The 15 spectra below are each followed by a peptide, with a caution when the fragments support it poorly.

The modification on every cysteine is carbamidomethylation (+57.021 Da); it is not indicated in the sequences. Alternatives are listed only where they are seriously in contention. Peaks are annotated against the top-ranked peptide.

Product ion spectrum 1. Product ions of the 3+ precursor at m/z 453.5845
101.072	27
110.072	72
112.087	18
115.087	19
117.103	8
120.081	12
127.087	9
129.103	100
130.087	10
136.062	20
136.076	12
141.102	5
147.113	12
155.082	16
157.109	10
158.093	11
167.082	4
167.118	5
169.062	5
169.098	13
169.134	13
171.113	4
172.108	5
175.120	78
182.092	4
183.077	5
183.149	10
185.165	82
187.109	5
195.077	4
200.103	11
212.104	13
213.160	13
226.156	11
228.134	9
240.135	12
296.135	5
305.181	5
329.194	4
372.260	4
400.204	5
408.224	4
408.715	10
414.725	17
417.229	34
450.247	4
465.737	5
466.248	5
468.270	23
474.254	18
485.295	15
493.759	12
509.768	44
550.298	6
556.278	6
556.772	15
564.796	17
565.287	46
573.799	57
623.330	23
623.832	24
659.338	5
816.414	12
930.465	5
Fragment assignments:
ion	m/z
Q immonium	101.072
H immonium	110.072
R-NH3 immonium	112.087
PG-CO internal	127.087
PG internal	155.082
y1-H2O	157.109
y1-NH3	158.093
QA-CO internal	172.108
y1	175.120
a2	185.165
QA internal	200.103
NP internal	212.104
b2	213.160
VQ internal	228.134
y7-NH3(2+)	408.715
y7(2+)	417.229
y8-NH3(2+)	465.737
y4-NH3	468.270
y8(2+)	474.254
y4	485.295
y9(2+)	509.768
y10-NH3(2+)	565.287
y10(2+)	573.799
y11(2+)	623.330
y11(2+) 13C	623.832
PNHPGR internal	659.338
y8-NH3	930.465
Candidate peptides:
1) IVQANPNHPGRR: almost certain
Chemical formula: C57H95N23O16; Calculated monoisotopic mass: 1357.7327 Da; Cleavages seen: 7 of 11

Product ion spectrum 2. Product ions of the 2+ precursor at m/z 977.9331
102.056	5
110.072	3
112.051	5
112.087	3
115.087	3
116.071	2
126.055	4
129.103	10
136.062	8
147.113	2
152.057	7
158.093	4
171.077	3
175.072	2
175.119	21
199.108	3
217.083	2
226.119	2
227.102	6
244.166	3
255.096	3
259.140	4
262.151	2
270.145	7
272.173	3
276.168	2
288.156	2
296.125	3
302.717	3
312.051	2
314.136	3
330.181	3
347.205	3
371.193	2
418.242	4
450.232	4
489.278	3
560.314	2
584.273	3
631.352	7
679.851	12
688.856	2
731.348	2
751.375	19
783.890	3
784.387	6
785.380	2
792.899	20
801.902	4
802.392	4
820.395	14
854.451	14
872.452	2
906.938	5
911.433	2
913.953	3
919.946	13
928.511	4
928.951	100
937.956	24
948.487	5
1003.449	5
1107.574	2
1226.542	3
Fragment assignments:
ion	m/z
E immonium	102.056
R-NH3 immonium	112.087
a1	116.071
y1-NH3	158.093
y1	175.119
EP-CO internal	199.108
ES internal	217.083
EP internal	227.102
b2-H2O	255.096
y2-NH3	259.140
y2	276.168
PES-H2O internal	296.125
PES internal	314.136
y3-NH3	330.181
y3	347.205
y4	418.242
y5	489.278
y6	560.314
y7	631.352
y14-H3PO4(2+)	679.851
PESFNR internal	731.348
y16-H3PO4(2+)	792.899
y10-H3PO4	854.451
precursor-H3PO4(2+)	928.951
b8	1003.449
b11-H3PO4	1226.542
Candidate peptides:
1) [+42.0106]-TEPESFNRPGS[+79.9663]AAAAATR: highly likely
Chemical formula: C78H124N25O32P; Calculated monoisotopic mass: 1953.8582 Da; Cleavages seen: 8 of 17

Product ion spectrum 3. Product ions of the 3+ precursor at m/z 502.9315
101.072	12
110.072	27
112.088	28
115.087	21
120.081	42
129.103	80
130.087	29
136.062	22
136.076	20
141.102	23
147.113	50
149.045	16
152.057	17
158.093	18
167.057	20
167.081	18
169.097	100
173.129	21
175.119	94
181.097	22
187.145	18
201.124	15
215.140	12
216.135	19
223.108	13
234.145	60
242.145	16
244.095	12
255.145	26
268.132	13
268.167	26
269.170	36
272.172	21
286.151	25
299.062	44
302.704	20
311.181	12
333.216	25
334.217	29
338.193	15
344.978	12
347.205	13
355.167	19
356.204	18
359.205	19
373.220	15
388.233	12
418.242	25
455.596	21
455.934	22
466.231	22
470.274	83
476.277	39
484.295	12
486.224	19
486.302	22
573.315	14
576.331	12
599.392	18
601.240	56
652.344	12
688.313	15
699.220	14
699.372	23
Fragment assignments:
ion	m/z
R-NH3 immonium	112.088
y1-NH3	158.093
y1	175.119
b4-H3PO4(2+)	242.145
y2-NH3	255.145
y2	272.172
y6-NH3(2+)	356.204
y3	373.220
precursor-H3PO4(3+)	470.274
y4	486.302
y10-H3PO4(2+)	576.331
y5	599.392
Candidate peptides:
1) TRS[+79.9663]RPTELLTPR: more likely than not
2) TRSRPT[+79.9663]ELLTPR: less likely
3) T[+79.9663]RSRPTELLTPR: less likely

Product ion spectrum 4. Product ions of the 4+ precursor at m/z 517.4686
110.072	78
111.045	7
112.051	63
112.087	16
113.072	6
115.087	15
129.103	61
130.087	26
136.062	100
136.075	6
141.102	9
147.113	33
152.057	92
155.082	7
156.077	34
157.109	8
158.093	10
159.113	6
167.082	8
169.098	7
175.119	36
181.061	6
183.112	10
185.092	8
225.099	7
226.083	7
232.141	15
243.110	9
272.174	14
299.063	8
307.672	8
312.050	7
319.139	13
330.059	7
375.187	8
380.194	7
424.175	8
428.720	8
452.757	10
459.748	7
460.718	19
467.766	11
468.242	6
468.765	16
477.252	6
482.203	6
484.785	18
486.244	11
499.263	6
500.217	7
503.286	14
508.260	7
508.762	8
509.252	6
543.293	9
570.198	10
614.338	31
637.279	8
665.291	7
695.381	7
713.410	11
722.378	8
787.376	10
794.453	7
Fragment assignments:
ion	m/z
H immonium	110.072
R-NH3 immonium	112.087
y1-H2O	129.103
y1-NH3	130.087
y1	147.113
b2-H2O	225.099
b2-NH3	226.083
b2	243.110
y5(2+)	307.672
y5	614.338
y6	713.410
Candidate peptides:
1) QNDNRS[+79.9663]DDDDVVSSHRK: highly likely
Chemical formula: C76H124N29O37P; Calculated monoisotopic mass: 2065.8451 Da; Cleavages seen: 4 of 16

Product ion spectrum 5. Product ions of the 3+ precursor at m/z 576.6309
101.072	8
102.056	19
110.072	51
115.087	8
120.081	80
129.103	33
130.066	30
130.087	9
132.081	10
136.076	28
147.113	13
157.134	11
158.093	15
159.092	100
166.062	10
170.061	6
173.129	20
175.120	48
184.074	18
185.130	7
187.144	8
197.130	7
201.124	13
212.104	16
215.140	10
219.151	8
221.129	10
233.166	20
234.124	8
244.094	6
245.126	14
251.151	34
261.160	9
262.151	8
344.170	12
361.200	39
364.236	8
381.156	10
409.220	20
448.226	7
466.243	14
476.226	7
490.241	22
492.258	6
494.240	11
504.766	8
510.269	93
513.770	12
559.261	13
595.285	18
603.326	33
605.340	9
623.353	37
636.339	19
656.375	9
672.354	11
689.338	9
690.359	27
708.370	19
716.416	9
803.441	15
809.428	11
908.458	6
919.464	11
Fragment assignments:
ion	m/z
a1	102.056
H immonium	110.072
F immonium	120.081
y1-NH3	158.093
W immonium	159.092
y1	175.120
TI-CO internal	187.144
TI-H2O internal	197.130
PN internal	212.104
TI internal	215.140
b2	244.094
y2-NH3	245.126
IH internal	251.151
y2	262.151
y3	409.220
a4	466.243
b4-H2O	476.226
y4-H2O	492.258
b4	494.240
y4	510.269
b5	595.285
y5-H2O	605.340
y5	623.353
b6-H2O	690.359
b6	708.370
y6	809.428
b8	919.464
Candidate peptides:
1) ENIHTIPNWLTFSR: almost certain
Chemical formula: C79H118N22O22; Calculated monoisotopic mass: 1726.8791 Da; Cleavages seen: 10 of 13

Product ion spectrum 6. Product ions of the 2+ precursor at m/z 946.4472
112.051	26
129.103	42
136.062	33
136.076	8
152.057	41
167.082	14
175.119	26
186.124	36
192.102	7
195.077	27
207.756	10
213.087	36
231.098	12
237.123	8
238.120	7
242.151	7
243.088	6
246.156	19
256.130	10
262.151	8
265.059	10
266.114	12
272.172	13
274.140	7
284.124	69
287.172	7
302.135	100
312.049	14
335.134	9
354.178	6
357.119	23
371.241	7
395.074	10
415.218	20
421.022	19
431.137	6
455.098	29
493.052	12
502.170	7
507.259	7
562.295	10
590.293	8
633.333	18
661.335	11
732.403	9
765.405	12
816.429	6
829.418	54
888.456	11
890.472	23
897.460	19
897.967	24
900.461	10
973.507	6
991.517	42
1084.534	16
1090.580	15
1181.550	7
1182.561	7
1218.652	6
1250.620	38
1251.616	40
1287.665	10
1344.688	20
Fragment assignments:
ion	m/z
Y immonium	136.076
y1	175.119
a2	237.123
y2	262.151
TGK internal	287.172
b5	507.259
y5	562.295
y6	633.333
y7	732.403
y16-H3PO4(2+)	765.405
y8-NH3	816.429
y9	890.472
precursor-H3PO4(2+)	897.460
precursor-H3PO4(2+) 13C	897.967
y10-H2O	973.507
y10	991.517
y11	1090.580
y12	1218.652
y13-H3PO4	1287.665
y14-H3PO4	1344.688
Candidate peptides:
1) YTGKGS[+79.9663]QVTGTVASNVSR: almost certain
Chemical formula: C75H127N24O31P; Calculated monoisotopic mass: 1890.8837 Da; Cleavages seen: 10 of 17

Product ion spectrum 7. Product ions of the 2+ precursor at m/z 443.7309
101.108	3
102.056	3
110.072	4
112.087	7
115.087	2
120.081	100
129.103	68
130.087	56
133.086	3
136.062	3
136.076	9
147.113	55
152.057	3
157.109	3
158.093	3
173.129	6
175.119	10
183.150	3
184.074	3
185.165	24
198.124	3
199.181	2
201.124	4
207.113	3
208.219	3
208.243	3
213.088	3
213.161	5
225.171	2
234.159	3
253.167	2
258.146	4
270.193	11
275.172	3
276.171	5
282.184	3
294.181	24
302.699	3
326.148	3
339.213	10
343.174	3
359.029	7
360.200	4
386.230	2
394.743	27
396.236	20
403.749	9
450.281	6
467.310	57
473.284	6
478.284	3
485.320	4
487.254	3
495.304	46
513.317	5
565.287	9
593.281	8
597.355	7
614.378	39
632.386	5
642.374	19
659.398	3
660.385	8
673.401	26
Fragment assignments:
ion	m/z
K immonium	101.108
R-NH3 immonium	112.087
F immonium	120.081
y1-H2O	129.103
y1-NH3	130.087
y1	147.113
b2-NH3	253.167
b2	270.193
y2-H2O	276.171
y2	294.181
b3-H3PO4	339.213
precursor-H3PO4(2+)	394.743
b4-H3PO4	396.236
b5-H3PO4	495.304
a5	565.287
b5	593.281
y6-H3PO4	632.386
b6-H3PO4	642.374
Candidate peptides:
1) RLS[+79.9663]GVFK: almost certain
Chemical formula: C37H64N11O12P; Calculated monoisotopic mass: 885.4474 Da; Cleavages seen: 3 of 6

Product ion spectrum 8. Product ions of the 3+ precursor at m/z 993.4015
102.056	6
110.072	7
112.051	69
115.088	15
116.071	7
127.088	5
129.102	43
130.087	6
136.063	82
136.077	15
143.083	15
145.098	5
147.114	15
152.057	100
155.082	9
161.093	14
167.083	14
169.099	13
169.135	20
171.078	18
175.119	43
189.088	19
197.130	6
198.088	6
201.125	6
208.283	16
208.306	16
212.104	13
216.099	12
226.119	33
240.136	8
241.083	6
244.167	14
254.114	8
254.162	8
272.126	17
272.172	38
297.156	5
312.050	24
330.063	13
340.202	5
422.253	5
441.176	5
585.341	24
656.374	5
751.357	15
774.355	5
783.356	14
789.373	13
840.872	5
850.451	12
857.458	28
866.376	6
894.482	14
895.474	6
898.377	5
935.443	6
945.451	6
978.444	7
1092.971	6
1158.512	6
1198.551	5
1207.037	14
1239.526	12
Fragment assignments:
ion	m/z
E immonium	102.056
a2	161.093
b2-H2O	171.078
y1	175.119
b2	189.088
b3-H2O	272.126
y14-H3PO4(2+)	783.356
y15-H3PO4(2+)	840.872
y16-H3PO4(2+)	898.377
Candidate peptides:
1) TSTNPNNDQLDDLS[+79.9663]TDSSEEM[+15.9949]GAERR: less likely
2) TSTNPNNDQLDDLSTDS[+79.9663]SEEM[+15.9949]GAERR: less likely
3) TSTNPNNDQLDDLSTDSS[+79.9663]EEM[+15.9949]GAERR: less likely
4) TSTNPNNDQLDDLST[+79.9663]DSSEEM[+15.9949]GAERR: less likely

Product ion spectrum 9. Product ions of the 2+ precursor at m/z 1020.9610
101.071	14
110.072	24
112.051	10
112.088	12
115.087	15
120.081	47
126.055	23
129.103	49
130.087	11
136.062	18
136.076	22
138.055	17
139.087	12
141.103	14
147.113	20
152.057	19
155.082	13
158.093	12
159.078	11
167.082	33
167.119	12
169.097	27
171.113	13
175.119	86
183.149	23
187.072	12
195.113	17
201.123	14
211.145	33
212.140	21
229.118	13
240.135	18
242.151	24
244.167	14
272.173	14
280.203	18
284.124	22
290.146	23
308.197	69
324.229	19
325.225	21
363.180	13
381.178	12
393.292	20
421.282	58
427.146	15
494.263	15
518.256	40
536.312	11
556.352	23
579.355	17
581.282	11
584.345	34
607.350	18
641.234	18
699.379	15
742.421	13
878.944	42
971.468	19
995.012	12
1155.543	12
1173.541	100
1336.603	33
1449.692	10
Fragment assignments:
ion	m/z
R-NH3 immonium	112.088
Y immonium	136.076
y1-NH3	158.093
a2	159.078
y1	175.119
b2	187.072
b3	284.124
y2	290.146
PPL internal	308.197
PLL internal	324.229
b4	381.178
PPLL internal	421.282
b5	494.263
y4	518.256
a6	579.355
PPLLY internal	584.345
b6	607.350
y16-H3PO4(2+)	878.944
y11-H3PO4	1173.541
y12-H3PO4	1336.603
y13-H3PO4	1449.692
Candidate peptides:
1) DAPPLLYPSSSLS[+79.9663]DVEDR: about even
2) DAPPLLYPSSS[+79.9663]LSDVEDR: less likely
3) DAPPLLYPSS[+79.9663]SLSDVEDR: less likely
4) DAPPLLYPS[+79.9663]SSLSDVEDR: less likely

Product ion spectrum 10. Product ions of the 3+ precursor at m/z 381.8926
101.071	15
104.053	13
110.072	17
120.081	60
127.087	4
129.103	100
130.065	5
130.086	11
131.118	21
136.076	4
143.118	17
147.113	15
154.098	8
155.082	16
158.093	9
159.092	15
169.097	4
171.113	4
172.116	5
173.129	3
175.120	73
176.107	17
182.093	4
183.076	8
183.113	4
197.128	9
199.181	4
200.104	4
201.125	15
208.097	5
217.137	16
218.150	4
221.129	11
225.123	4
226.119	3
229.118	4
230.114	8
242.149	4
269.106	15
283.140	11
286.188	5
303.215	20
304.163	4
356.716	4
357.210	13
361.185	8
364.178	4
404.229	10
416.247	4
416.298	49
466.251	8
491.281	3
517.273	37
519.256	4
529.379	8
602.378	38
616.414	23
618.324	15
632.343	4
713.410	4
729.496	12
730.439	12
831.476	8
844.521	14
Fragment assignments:
ion	m/z
Q immonium	101.071
y1-NH3	158.093
W immonium	159.092
y1	175.120
b2-NH3	225.123
b2	242.149
y2-NH3	286.188
y2	303.215
y5-NH3(2+)	357.210
y6(2+)	416.247
y3	416.298
y4	602.378
y5-NH3	713.410
y5	730.439
y6	831.476
Candidate peptides:
1) LQATQWLKR: almost certain
Chemical formula: C52H86N16O13; Calculated monoisotopic mass: 1142.6560 Da; Cleavages seen: 7 of 8

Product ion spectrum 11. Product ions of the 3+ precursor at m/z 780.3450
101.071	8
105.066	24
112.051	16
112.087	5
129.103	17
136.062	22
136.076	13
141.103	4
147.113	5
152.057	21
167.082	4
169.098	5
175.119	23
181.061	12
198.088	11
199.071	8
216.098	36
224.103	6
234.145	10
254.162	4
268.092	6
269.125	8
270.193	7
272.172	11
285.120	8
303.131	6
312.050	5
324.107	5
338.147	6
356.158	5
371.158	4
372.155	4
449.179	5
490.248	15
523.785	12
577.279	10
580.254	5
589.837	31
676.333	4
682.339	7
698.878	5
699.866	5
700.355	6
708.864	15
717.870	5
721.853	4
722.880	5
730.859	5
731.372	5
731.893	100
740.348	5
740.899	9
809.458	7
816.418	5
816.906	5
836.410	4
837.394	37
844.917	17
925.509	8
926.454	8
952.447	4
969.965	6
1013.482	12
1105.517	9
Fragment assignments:
ion	m/z
Q immonium	101.071
R-NH3 immonium	112.087
Y immonium	136.076
y1	175.119
b2-H2O	198.088
b2-NH3	199.071
b2	216.098
y2-H2O	254.162
y2	272.172
b3-H2O	285.120
b3	303.131
PGSE internal	371.158
b4-H2O	372.155
y9-H3PO4(2+)	523.785
y13-H3PO4(2+)	708.864
y6	809.458
y17-H3PO4(2+)	844.917
y18-H3PO4(2+)	926.454
y19-H3PO4(2+)	969.965
y20-H3PO4(2+)	1013.482
Candidate peptides:
1) SQSSYGGGTPGSEPAS[+79.9663]PHFRPR: highly likely
Chemical formula: C96H144N31O36P; Calculated monoisotopic mass: 2338.0128 Da; Cleavages seen: 5 of 21

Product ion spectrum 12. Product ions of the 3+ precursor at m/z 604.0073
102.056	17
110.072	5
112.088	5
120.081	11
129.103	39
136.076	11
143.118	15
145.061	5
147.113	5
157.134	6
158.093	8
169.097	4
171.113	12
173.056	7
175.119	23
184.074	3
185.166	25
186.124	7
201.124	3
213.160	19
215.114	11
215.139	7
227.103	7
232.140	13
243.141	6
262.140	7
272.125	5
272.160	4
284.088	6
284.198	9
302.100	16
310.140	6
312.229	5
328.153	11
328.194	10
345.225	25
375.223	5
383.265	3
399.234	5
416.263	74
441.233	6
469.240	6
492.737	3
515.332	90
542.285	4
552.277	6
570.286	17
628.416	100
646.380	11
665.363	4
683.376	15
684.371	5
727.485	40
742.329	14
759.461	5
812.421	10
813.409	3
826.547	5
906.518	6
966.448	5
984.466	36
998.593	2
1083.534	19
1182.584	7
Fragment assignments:
ion	m/z
E immonium	102.056
R-NH3 immonium	112.088
VA-CO internal	143.118
GD-CO internal	145.061
y1-NH3	158.093
VA internal	171.113
GD internal	173.056
y1	175.119
VL-CO internal	185.166
GK internal	186.124
VL internal	213.160
y2-NH3	215.114
TL internal	215.139
PE internal	227.103
y2	232.140
b3	243.141
GDV internal	272.125
EGD-H2O internal	284.088
LVA internal	284.198
EGD internal	302.100
PET-H2O internal	310.140
VVL internal	312.229
PET internal	328.153
y3-NH3	328.194
y3	345.225
VLVA internal	383.265
y4-NH3	399.234
y4	416.263
PETL internal	441.233
b5	469.240
b10(2+)	492.737
y5	515.332
b6-H2O	552.277
b6	570.286
y6	628.416
b7-H2O	665.363
b7	683.376
y7	727.485
b8	812.421
y8	826.547
b10-H2O	966.448
b10	984.466
y10	998.593
b11	1083.534
b12	1182.584
Candidate peptides:
1) GGKPETLEGDVVLVAIGR: almost certain
Chemical formula: C79H136N22O26; Calculated monoisotopic mass: 1808.9996 Da; Cleavages seen: 13 of 17

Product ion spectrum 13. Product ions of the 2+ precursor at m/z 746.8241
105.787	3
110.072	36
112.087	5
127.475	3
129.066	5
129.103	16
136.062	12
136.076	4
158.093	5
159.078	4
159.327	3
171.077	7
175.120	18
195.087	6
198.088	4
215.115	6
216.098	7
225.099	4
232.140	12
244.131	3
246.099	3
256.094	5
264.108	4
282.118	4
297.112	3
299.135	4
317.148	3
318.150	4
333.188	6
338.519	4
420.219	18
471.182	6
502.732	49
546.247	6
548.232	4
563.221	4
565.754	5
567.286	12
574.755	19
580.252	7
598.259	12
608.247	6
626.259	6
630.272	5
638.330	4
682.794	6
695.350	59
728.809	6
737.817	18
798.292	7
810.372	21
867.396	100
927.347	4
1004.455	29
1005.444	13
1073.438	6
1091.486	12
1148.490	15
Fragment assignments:
ion	m/z
H immonium	110.072
R-NH3 immonium	112.087
b2	129.066
y1-NH3	158.093
TG internal	159.078
y1	175.120
HG internal	195.087
b3-H2O	198.088
y2-NH3	215.115
b3	216.098
SH internal	225.099
y2	232.140
GSH-H2O internal	264.108
GSH internal	282.118
y3	333.188
y4	420.219
b6-H2O	471.182
y10(2+)	502.732
y11(2+)	546.247
y12-H2O(2+)	565.754
y5	567.286
y12(2+)	574.755
a7	598.259
b7-H2O	608.247
b7	626.259
y13-H2O(2+)	630.272
y6	638.330
y14(2+)	682.794
y7	695.350
precursor-H2O(2+)	737.817
b9	798.292
y8	810.372
y9	867.396
y10	1004.455
b12	1073.438
y11	1091.486
y12	1148.490
Candidate peptides:
1) AGSEGSHGDGAFSTGR: almost certain
Chemical formula: C59H89N21O25; Calculated monoisotopic mass: 1491.6338 Da; Cleavages seen: 14 of 15

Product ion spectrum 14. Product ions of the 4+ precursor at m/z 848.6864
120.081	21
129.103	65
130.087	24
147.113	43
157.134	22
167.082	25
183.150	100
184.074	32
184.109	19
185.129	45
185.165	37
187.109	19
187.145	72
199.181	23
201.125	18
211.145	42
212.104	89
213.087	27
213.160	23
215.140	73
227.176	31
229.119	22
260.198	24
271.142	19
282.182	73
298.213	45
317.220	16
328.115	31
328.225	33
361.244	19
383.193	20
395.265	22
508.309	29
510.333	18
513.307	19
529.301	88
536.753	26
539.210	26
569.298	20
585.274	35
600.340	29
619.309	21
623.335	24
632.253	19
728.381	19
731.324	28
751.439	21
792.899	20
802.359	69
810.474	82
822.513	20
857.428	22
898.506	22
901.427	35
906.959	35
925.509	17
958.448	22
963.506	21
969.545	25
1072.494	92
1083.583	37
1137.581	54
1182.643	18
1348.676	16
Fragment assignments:
ion	m/z
F immonium	120.081
y1-H2O	129.103
y1-NH3	130.087
y1	147.113
y2	260.198
VGN internal	271.142
PIA internal	282.182
IAI internal	298.213
y3	361.244
PIAI internal	395.265
y4	508.309
b11(2+)	536.753
b12(2+)	585.274
y5	623.335
b6	632.253
y13(2+)	728.381
b7	731.324
y6	751.439
y14(2+)	792.899
b8	802.359
y15(2+)	857.428
y7	898.506
b9	901.427
y16(2+)	906.959
b10	958.448
y17(2+)	963.506
y8	969.545
b11	1072.494
y9	1083.583
y10	1182.643
Candidate peptides:
1) DSGEKDVAVGNPIAILVEEGTDVNAFKDFTLK: almost certain
Chemical formula: C150H239N37O52; Calculated monoisotopic mass: 3390.7195 Da; Cleavages seen: 22 of 31

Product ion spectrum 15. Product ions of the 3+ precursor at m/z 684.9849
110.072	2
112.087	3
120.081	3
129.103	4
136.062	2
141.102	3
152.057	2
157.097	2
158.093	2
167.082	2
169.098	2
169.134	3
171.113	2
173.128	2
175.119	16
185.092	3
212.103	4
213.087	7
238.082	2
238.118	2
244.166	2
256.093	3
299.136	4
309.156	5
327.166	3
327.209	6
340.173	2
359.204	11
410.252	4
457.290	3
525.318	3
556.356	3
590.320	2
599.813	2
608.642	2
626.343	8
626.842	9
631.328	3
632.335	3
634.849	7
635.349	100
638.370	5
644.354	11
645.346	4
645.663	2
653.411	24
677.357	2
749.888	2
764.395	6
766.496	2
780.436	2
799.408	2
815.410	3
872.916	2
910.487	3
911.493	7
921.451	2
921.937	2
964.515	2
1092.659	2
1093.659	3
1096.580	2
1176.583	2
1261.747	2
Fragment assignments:
ion	m/z
R-NH3 immonium	112.087
y1-NH3	158.093
y1	175.119
y5	590.320
y6	677.357
y14-H3PO4(2+)	749.888
y7	764.395
y15-H3PO4(2+)	815.410
y16-H3PO4(2+)	872.916
y17-H3PO4(2+)	921.451
y9	964.515
y11	1176.583
Candidate peptides:
1) IPDMPRS[+79.9663]PDTVSSNSTIR: highly likely
Chemical formula: C81H138N25O33PS; Calculated monoisotopic mass: 2051.9347 Da; Cleavages seen: 6 of 17

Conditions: The sample was obtained from Neurospora crassa. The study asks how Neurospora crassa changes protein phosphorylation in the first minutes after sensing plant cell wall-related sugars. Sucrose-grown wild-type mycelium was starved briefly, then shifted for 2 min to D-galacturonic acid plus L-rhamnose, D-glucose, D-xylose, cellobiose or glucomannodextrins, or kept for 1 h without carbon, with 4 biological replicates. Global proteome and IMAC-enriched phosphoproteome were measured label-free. The digest was prepared with trypsin. Mass spectrometer used: Q Exactive.